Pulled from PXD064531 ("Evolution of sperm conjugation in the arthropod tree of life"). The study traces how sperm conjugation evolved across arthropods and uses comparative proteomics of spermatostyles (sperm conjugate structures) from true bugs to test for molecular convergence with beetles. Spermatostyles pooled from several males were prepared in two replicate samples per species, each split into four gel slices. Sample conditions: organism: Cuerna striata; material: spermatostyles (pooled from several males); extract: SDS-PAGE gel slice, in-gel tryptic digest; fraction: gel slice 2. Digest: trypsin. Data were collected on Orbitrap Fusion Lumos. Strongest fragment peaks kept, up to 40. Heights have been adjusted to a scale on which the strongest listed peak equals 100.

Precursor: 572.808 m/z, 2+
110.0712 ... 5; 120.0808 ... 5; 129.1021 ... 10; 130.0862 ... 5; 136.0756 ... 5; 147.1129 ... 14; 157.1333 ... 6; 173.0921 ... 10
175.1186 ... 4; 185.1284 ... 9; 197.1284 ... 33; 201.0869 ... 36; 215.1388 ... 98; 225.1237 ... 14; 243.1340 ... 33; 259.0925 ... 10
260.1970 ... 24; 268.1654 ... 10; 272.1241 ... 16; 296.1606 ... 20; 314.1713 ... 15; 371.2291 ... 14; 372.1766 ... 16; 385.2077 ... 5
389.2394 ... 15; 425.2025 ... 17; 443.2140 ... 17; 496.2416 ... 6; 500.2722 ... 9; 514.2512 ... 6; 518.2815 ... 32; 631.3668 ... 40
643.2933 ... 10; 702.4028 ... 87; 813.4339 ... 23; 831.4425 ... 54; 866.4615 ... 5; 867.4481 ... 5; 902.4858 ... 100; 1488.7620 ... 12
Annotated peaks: y1-H2O (129.1021), y1-NH3 (130.0862), y1 (147.1129), internal LA-CO (157.1333), internal AE-CO (173.0921), internal LA (185.1284), internal AE (201.0869), a2 (215.1388), b2-H2O (225.1237), b2 (243.1340), internal EE (259.0925), y2 (260.1970), internal AEA (272.1241), b3-H2O (296.1606), b3 (314.1713), y3-H2O (371.2291), internal LEE (372.1766), internal LAEA (385.2077), y3 (389.2394), b4-H2O (425.2025), b4 (443.2140), b5-H2O (496.2416), y4-H2O (500.2722), b5 (514.2512), y4 (518.2815), y5 (631.3668), y6 (702.4028), y7-H2O (813.4339), y7 (831.4425), y8 (902.4858)
Top hit: ELAEALEELK
Chance of being right: 99%
Formula: C50H85N11O19; Calculated monoisotopic mass: 1143.6023 Da; Intensity explained: 89%; Observed mass: 1143.601 Da